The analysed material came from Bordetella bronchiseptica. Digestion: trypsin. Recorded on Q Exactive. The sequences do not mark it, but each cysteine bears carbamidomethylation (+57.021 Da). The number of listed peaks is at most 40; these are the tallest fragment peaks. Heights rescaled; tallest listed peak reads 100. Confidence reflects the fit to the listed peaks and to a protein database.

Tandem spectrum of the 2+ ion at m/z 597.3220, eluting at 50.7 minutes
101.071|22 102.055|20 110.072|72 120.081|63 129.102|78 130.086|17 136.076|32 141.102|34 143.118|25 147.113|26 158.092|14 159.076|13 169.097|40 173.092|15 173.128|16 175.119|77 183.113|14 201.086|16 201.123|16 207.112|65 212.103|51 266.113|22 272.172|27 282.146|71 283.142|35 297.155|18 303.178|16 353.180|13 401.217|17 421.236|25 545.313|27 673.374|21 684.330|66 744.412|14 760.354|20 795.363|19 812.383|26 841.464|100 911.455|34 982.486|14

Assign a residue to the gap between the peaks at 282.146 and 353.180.
The gap is 71.034, which matches alanine (A), residue mass 71.037.

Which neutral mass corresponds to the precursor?
The value is 1192.629 Da, the product of (m/z − 1.00728) and 2.

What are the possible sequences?
  [-17.0265]-QVAAPAQAGNKR - 0.99

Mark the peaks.
175.119 = y(1), 545.313 = y(5), 673.374 = y(6), 744.412 = y(7), 841.464 = y(8), 421.236 = y(8)^2+, 282.146 = b(3), 353.180 = b(4), 158.092 = y(1)-17, 760.354 = b(9)-17, 183.113 = a(2), 297.155 = int(PAQ), 101.071 = imm Q